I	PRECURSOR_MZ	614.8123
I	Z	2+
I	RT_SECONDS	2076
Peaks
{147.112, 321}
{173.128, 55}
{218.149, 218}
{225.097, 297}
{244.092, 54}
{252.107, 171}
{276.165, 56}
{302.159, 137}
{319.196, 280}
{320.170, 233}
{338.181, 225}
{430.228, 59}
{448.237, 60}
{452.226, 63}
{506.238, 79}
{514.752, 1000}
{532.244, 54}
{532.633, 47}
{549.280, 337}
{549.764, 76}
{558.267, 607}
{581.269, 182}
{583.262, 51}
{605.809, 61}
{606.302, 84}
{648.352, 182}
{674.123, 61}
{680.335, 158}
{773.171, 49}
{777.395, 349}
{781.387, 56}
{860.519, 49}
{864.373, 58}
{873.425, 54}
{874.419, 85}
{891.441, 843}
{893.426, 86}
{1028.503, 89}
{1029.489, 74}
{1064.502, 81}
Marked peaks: 147.11 = y(1)+ +K, 218.15 = y(2)+ +A, 319.20 = y(3)+ +T, 448.24 = y(4)+ +E, 549.28 = y(5)+ +T, 648.35 = y(6)+ +V, 777.40 = y(7)+ +E, 891.44 = y(8)+ +N, 1028.50 = y(9)+ +H, 514.75 = y(9)++, 558.27 = y(10)++ +S, 338.18 = b(3)+ +LSH, 452.23 = b(4)+ +N, 581.27 = b(5)+ +E, 680.34 = b(6)+ +V, 781.39 = b(7)+ +T, 506.24 = b(9)++ +ET, 430.23 = y(4)-H2O+, 873.43 = y(8)-H2O+, 874.42 = y(8)-NH3+, 320.17 = b(3)-H2O+, 1064.50 = b(10)-H2O+, 173.13 = a(2)+, 605.81 = prec-H2O++, 606.30 = prec-NH3++, 225.10 = internal SH, 244.09 = internal NE, 252.11 = internal HN
Best hit: LSHNEVTETAK (confidence 0.99)
Molecular formula: C51H85N15O20
Monoisotopic mass: 1227.6095 Da
Bonds covered: 10 of 10
Protein: Purine nucleoside phosphorylase (pnp, Q6MGR6)
Protein positions: 253-263
Stretches of unproven order: none

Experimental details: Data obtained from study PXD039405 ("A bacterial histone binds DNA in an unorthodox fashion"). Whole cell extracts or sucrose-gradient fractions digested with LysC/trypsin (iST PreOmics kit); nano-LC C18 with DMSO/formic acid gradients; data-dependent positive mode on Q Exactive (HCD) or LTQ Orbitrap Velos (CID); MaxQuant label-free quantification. Sample conditions: organism: Bdellovibrio bacteriovorus; material: cells; extract: whole cell extract; method: Q Exactive, HCD, 120 min gradient. Proteolysis: trypsin. Ions fragmented via HCD.